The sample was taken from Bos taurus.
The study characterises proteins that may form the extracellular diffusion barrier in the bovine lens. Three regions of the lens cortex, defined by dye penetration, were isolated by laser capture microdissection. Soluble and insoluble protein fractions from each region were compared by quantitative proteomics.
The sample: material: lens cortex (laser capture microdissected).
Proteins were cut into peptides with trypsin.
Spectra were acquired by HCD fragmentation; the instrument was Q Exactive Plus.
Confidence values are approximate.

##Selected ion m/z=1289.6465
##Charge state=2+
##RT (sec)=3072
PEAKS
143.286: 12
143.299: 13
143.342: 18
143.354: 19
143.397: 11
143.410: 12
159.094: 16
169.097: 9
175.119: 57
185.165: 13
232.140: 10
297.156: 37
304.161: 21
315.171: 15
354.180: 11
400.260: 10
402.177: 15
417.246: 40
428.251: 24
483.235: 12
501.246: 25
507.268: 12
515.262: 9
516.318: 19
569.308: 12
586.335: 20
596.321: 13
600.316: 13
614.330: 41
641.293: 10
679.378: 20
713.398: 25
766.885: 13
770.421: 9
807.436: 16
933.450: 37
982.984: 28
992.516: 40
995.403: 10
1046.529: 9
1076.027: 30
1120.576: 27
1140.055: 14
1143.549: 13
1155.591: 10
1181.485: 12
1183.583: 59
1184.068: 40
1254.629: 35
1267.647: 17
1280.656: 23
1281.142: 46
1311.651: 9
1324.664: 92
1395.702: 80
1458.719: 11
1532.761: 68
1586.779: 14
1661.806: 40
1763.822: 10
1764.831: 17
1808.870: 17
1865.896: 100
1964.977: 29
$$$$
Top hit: VLSGAWVGFEHAGFQGQQYVLER (99%)
Modified residues: none
Bond coverage: 18 of 22
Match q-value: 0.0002
From protein: Beta-crystallin A4 (CRYBA4, P11842)
Species: Bos taurus
Precursor neutral mass: 2577.278 Da
Residues the ladder does not order: V1-S3, G4-A5, G16-Q17
Fragment matches:
159.094: Imm-W
175.119: y1
185.165: a2
304.161: y2
402.177: internal SGAW
417.246: y3
428.251: b5
516.318: y4
586.335: a6
596.321: b6-H2O
614.330: b6
679.378: y5
713.398: b7
766.885: y13^2+
770.421: b8
807.436: y6
933.450: y16^2+
982.984: y17^2+
992.516: y8
1046.529: b10
1076.027: y18^2+
1120.576: y9
1140.055: y20^2+
1155.591: a11
1183.583: b11
1254.629: b12
1267.647: y10
1281.142: p-NH3^2+
1311.651: b13
1324.664: y11
1395.702: y12
1458.719: b14
1532.761: y13
1586.779: b15
1661.806: y14
1808.870: y15
1865.896: y16
1964.977: y17